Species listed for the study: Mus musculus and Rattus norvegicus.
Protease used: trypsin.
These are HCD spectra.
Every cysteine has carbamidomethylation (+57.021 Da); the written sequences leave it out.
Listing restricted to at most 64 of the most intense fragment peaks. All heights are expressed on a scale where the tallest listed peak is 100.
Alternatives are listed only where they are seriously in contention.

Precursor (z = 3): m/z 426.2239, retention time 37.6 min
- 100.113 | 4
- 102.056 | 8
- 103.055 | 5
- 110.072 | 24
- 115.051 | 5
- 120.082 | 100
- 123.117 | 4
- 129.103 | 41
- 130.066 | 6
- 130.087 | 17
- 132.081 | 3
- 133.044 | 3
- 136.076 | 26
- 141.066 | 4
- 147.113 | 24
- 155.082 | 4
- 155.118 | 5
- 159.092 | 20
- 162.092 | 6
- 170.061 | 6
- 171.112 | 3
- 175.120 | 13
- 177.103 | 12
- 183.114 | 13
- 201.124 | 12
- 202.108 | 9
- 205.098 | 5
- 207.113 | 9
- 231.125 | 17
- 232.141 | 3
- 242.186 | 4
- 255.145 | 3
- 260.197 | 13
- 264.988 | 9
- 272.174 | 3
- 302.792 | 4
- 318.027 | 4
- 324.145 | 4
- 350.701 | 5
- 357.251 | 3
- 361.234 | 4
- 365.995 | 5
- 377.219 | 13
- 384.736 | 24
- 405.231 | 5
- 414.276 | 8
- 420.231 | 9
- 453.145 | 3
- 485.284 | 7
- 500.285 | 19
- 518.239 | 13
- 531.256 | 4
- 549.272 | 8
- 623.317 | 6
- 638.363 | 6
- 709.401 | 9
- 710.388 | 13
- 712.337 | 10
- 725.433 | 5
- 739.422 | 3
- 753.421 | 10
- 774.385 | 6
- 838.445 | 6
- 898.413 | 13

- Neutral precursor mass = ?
  The value is 1275.650 Da, the product of (m/z − 1.00728) and 3.

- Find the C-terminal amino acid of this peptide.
  K, that is, lysine.

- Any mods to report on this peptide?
  No, none.

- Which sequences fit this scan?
  LKHWYECLK (confidence 0.99)

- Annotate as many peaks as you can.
  102.056 -> imm E, 110.072 -> imm H, 129.103 -> y1-H2O, 130.087 -> y1-NH3, 133.044 -> imm C(cam), 136.076 -> imm Y, 147.113 -> y1, 159.092 -> imm W, 242.186 -> b2, 260.197 -> y2, 361.234 -> b3-H2O, 420.231 -> y3, 453.145 -> int YEC, 518.239 -> y7++, 531.256 -> y4-H2O, 549.272 -> y4, 710.388 -> b5-H2O, 712.337 -> y5, 898.413 -> y6

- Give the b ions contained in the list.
  b2.

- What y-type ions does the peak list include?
  y1, y2, y3, y4, y5, y6 and y7.

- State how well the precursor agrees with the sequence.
  Taking 426.2217 as the calculated m/z, the error equals +5.0 ppm.

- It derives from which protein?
  Rabphilin-3A (Rph3a, P47708, Mus musculus), residues 652 to 660; the same sequence is also encoded elsewhere (other genes: 1).